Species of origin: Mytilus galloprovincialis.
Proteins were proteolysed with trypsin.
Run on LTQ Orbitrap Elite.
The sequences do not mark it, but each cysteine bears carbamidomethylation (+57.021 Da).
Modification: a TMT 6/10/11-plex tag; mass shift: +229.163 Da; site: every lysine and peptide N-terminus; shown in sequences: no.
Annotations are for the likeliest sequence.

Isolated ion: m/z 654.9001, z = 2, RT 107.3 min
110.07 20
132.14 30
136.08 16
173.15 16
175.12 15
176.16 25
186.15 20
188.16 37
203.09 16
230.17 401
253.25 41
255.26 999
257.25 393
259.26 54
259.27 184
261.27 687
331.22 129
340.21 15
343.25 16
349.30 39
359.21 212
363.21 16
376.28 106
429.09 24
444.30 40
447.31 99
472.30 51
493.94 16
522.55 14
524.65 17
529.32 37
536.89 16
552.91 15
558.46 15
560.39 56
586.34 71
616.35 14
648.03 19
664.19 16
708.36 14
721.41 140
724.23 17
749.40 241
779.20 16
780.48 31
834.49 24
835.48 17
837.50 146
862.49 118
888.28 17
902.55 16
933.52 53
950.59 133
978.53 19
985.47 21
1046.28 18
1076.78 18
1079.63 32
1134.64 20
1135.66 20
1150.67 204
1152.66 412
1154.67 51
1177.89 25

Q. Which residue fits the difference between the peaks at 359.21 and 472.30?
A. The residue matching the gap of 113.09 is leucine or isoleucine (L/I), residue mass 113.08.

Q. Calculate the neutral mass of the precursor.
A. 1307.786 Da, calculated as (m/z − 1.00728) × 2.

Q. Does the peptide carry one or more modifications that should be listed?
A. No modification to report.

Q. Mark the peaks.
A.
376.28,y1
447.31,y2
560.39,y3
780.48,y5
837.50,y6
950.59,y7
359.21,b1
472.30,b2
529.32,b3
586.34,b4
749.40,b5
862.49,b6
933.52,b7
331.22,a1
444.30,a2
721.41,a5
834.49,a6
136.08,imm. Y
230.17,tag ion

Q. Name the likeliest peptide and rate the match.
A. EIGGYLAK [0.99]

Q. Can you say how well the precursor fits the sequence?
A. Against the calculated m/z of 654.9000, the error is +0.1 ppm.